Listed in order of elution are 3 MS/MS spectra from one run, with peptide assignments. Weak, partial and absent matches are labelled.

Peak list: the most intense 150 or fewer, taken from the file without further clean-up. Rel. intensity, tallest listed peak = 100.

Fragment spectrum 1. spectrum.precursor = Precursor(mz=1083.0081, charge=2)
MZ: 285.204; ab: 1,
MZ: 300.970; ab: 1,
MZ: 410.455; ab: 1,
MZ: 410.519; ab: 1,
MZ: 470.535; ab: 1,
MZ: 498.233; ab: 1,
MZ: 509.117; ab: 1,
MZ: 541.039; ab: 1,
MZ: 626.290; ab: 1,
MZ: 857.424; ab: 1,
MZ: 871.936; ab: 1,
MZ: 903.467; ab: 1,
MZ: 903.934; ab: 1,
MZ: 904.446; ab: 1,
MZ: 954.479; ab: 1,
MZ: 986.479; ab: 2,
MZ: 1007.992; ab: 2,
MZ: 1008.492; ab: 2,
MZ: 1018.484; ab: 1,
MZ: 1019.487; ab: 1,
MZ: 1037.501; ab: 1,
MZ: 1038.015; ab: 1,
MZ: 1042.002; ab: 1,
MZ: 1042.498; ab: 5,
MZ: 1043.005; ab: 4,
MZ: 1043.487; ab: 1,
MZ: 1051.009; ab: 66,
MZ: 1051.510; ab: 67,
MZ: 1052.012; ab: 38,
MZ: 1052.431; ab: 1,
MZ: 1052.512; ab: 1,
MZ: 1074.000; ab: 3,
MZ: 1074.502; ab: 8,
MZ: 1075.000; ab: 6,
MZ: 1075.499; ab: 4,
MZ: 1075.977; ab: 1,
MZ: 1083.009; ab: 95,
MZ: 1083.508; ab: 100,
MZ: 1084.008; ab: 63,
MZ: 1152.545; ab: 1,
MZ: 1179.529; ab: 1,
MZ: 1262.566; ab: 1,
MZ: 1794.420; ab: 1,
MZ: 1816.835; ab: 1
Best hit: RKPMSQEEM[Oxidation]EFIQRGGPE [0.60]; alternatively anything else [0.40]
Neutral mass: 2164.002 Da
Assignments: prec^2 isotope (1083.51), prec^2 (1083.01), prec-64^2 isotope (1051.51), prec-64^2 (1051.01), prec^2 2nd isotope (1084.01), prec-64^2 2nd isotope (1052.01), prec-17^2 (1074.50), prec-17^2 isotope (1075.00), prec-17^2 2nd isotope (1075.50), prec-18^2 (1074.00), b8 (986.48), y8 (903.47), prec-64^2 3rd isotope (1052.51), b7 (857.42), b14^2 (903.93), b10 (1262.57), y10 (1179.53), b2 (285.20), y6-17 (626.29), y5-17 (498.23)

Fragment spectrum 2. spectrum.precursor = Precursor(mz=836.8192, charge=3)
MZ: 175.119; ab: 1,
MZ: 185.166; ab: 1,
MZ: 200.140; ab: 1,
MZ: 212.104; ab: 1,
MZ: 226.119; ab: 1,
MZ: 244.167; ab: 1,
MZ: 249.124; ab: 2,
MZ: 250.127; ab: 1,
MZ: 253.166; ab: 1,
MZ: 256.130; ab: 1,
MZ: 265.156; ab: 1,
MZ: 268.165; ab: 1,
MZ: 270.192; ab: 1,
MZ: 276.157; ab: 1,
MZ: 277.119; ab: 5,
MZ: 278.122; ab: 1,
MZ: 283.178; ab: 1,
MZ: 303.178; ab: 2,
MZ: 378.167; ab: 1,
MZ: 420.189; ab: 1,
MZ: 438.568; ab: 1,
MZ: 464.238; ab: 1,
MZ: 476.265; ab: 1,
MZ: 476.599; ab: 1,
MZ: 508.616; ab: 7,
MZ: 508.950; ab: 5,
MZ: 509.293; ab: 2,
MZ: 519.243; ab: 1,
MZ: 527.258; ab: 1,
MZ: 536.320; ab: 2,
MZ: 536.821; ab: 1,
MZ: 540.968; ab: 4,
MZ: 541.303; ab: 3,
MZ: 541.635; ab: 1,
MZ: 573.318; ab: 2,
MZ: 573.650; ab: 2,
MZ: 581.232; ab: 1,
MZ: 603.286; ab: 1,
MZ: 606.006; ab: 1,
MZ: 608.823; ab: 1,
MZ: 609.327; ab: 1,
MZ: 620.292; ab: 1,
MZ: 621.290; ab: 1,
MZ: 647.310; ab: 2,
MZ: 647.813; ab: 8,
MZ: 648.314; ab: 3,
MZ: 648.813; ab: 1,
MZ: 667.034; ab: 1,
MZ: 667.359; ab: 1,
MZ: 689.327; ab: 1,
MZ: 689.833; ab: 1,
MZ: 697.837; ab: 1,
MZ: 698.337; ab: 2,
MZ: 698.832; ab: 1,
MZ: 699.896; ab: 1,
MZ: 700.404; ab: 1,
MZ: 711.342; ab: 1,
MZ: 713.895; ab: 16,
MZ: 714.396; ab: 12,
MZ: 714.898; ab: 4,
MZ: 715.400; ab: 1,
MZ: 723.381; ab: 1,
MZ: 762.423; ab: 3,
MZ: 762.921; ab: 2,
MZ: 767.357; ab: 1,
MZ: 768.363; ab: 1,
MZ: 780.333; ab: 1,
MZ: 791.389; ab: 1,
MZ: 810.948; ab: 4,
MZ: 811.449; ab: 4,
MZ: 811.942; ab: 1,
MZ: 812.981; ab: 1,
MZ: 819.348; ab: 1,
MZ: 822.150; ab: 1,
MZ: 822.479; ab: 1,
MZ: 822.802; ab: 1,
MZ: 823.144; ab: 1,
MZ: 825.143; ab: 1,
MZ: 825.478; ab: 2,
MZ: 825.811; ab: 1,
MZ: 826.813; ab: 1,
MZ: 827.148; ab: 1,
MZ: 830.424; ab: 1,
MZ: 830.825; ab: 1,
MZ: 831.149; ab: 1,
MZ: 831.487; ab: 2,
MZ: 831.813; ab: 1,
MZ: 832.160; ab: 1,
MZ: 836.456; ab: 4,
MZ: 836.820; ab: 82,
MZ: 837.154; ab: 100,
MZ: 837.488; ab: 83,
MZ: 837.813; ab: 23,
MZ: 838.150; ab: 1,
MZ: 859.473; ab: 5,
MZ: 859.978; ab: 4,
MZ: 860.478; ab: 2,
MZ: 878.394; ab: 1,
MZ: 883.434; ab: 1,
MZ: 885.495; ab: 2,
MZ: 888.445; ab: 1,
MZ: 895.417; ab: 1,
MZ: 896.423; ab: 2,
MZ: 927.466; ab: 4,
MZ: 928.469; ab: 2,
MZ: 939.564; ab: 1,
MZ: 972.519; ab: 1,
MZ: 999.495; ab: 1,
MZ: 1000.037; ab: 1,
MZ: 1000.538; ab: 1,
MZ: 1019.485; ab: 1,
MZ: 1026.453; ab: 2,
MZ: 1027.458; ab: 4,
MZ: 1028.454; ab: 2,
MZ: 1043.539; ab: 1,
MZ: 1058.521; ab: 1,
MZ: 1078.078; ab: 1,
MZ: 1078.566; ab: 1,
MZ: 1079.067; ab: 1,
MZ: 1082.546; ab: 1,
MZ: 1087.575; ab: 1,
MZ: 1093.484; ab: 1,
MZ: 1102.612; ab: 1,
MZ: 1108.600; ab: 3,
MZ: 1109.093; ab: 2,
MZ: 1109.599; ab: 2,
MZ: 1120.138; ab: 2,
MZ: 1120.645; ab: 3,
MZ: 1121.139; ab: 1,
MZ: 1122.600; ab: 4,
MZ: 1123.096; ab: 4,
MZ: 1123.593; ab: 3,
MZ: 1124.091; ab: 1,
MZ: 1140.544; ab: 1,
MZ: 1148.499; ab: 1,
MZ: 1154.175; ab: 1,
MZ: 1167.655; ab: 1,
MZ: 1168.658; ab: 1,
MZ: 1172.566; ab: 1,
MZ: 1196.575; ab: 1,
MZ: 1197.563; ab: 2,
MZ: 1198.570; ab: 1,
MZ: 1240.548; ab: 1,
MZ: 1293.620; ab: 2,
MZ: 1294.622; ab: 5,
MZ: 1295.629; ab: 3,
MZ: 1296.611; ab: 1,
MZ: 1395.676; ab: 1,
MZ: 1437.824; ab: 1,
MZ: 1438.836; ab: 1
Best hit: LRGSSTLTVRPALALSPGVWASLR [0.60]; alternatively anything else [0.40]
Neutral mass: 2507.436 Da
Assignments: prec^3 isotope (837.15), prec^3 2nd isotope (837.49), prec^3 (836.82), y22^2 isotope (1120.65), y22^2 (1120.14), b10^2 (536.32), prec-17^3 isotope (831.49), y8 (885.50), y14 (1437.82), y22^2 2nd isotope (1121.14), prec-17^3 (831.15), y1 (175.12), b10^2 isotope (536.82), b2-17 (253.17), y14 isotope (1438.84), b23^2 (1167.66), y9 (972.52), prec-18^3 (830.83), b22-17^2 (1102.61), b2 (270.19)
Probable second peptide in the scan: FETPGIMQFTNEEK, 2+, precursor 835.89. Ions: y2 (276.16), b2 (277.12), b3 (378.17), y4 (519.24), y5 (620.29), y6 (767.36), y7 (895.42), y8 (1026.45), y11 (1293.62)

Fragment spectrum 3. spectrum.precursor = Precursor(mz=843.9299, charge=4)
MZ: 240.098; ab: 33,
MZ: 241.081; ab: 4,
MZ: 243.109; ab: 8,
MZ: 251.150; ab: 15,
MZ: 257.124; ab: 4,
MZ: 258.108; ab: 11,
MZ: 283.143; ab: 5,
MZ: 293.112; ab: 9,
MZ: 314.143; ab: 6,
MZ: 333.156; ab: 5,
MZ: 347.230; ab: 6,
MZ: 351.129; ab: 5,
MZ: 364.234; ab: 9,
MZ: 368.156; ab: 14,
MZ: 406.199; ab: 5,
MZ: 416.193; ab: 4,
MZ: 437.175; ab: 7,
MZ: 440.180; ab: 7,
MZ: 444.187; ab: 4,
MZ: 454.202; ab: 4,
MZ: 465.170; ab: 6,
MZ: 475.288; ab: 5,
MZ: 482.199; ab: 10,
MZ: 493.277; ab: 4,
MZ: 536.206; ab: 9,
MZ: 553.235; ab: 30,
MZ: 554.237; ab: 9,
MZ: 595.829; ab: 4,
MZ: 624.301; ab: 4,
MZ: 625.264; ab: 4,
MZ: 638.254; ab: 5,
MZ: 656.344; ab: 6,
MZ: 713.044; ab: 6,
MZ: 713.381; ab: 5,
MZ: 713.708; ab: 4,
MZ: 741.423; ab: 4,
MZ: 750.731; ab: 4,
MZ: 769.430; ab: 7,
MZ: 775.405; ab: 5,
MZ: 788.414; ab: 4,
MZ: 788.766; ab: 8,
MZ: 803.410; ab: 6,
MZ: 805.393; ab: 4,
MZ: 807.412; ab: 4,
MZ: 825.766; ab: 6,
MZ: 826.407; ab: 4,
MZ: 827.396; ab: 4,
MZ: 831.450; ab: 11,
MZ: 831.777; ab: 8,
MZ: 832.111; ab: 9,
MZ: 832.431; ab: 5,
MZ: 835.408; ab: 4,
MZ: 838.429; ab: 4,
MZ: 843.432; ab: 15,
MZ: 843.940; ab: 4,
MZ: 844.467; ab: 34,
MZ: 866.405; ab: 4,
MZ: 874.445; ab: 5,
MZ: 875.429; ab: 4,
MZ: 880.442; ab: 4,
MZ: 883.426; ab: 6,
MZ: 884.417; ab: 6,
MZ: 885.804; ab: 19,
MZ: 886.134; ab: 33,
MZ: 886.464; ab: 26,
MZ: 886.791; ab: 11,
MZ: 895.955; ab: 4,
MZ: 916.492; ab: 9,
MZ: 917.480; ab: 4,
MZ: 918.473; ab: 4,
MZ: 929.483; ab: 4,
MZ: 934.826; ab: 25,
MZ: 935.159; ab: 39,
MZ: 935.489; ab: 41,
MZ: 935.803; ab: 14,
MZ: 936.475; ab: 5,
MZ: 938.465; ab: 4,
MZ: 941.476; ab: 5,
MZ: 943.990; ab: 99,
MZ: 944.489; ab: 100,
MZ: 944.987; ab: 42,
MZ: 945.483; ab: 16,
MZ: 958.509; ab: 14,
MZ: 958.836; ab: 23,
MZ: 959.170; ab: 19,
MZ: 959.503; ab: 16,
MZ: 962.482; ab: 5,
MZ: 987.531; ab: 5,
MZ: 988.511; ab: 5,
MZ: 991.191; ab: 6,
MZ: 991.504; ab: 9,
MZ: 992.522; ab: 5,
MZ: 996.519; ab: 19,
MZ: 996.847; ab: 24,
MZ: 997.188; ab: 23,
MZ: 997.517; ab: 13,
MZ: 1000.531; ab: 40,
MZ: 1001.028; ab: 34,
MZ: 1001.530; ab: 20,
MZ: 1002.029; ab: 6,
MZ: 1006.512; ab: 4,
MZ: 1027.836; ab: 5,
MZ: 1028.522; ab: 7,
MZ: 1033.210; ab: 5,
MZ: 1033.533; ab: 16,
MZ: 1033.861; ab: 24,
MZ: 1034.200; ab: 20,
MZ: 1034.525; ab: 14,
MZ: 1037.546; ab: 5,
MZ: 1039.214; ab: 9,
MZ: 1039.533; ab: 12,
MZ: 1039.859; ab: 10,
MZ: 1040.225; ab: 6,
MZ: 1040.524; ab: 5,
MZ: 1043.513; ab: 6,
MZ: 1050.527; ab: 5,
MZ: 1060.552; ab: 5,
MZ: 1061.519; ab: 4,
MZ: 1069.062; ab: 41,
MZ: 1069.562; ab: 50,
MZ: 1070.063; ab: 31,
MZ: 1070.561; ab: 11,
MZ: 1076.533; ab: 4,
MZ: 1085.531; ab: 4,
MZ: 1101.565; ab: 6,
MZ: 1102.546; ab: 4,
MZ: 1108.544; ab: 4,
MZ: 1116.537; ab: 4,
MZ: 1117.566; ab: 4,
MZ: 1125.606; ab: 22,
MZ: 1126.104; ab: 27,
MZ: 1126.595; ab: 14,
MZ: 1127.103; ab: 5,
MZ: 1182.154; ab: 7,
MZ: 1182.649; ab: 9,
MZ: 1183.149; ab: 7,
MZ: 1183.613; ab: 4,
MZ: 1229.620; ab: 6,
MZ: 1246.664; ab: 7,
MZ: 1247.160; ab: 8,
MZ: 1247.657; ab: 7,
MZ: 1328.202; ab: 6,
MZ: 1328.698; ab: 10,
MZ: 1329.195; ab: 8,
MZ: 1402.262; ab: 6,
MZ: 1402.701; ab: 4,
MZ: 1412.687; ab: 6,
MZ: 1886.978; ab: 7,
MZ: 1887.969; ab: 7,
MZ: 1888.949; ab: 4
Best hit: EQQNAFYEILHLPNLNEEQRNGFIQSLK [0.99]
Precursor mass error: +0.2 ppm | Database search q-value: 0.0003 | Organism: Staphylococcus aureus | Neutral mass: 3371.690 Da
Assignments: y16^2 isotope (944.49), y16^2 (943.99), y18^2 isotope (1069.56), y16^2 2nd isotope (944.99), y18^2 (1069.06), y23^3 2nd isotope (935.49), y17^2 (1000.53), y23^3 isotope (935.16), y17^2 isotope (1001.03), y22^3 isotope (886.13), b2-18 (240.10), y18^2 2nd isotope (1070.06), b5-18 (553.24), y19^2 isotope (1126.10), y22^3 2nd isotope (886.46), y23^3 (934.83), y25^3 isotope (996.85), y25^3 2nd isotope (997.19), y24^3 isotope (958.84), y19^2 (1125.61), y17^2 2nd isotope (1001.53), y24^3 2nd isotope (959.17), y22^3 (885.80), y25^3 (996.52), y24^3 3rd isotope (959.50), y16^2 3rd isotope (945.48), internal-LH (251.15), b3-18 (368.16), y24^3 (958.51), y25^3 3rd isotope (997.52), y18^2 3rd isotope (1070.56), y22^3 3rd isotope (886.79), b2 (258.11), y21^3 (831.45), b4-18 (482.20), y22^2 isotope (1328.70), y21^3 2nd isotope (832.11), internal-YE (293.11), internal-ILH (364.23), y20^2 isotope (1182.65), y26^3 (1039.21), b5-18 isotope (554.24), y22^2 2nd isotope (1329.20), y21^3 isotope (831.78), y21^2 isotope (1247.16), internal-QN (243.11), y20^2 (1182.15), y21^2 2nd isotope (1247.66), y20^2 2nd isotope (1183.15), y21^2 (1246.66), y16 (1886.98), internal-FYE (440.18), y16 isotope (1887.97), y18^3 (713.04), y22^2 (1328.20), y17^2 3rd isotope (1002.03), y3 (347.23), y4 (475.29), y18^3 isotope (713.38), internal-YEI (406.20), y18-17^2 (1060.55), internal-NAF (333.16), b2-17 (241.08), y10^2 (595.83), y19^3 (750.73), internal-QQ (257.12), internal-EILH (493.28)

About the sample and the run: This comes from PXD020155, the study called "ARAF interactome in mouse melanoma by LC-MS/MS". Sample organism: Mus musculus. The study asks which proteins bind ARAF in NRAS-mutated mouse melanoma cells. Endogenous ARAF was immunoprecipitated from ARAF-only cells (BRAF and CRAF double knockout, 5 replicates) and from control cells with shRNA knockdown of ARAF (4 replicates). The immune complexes were compared by label-free quantitative LC-MS/MS. NP40 lysis; anti-ARAF immunoprecipitation with protein-A magnetic beads; on-bead trypsin/LysC digestion; C18 StageTip desalting; nanoLC on a 50 cm C18 column; Q Exactive HF-X, data-dependent top-20 HCD, label-free. Recorded for this sample: strain: NRAS-mutated mouse melanoma cells; material: cultured melanoma cells; medium: HAM F-12 with 10% fetal bovine serum; extract: anti-ARAF immunoprecipitation, on-bead tryptic digest. The digestion used trypsin. Instrument = Q Exactive HF-X; fragmentation = HCD.